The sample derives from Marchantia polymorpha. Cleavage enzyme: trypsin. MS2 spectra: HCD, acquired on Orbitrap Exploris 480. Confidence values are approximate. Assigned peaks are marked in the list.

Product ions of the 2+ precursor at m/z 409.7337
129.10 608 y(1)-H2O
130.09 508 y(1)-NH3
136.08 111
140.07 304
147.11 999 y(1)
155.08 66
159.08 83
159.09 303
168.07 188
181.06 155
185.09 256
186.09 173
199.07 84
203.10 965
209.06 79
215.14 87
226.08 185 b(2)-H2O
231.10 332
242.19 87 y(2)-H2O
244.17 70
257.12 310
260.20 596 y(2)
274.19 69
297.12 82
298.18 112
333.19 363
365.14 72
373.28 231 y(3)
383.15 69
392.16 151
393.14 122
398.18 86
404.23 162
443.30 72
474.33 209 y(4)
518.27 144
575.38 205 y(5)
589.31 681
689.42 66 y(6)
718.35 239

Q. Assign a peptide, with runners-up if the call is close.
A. ENTTILK
Certainty: 99%

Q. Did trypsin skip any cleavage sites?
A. It has none.

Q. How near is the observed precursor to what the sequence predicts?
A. The m/z calculates to 409.7345, so the error is -2.1 ppm.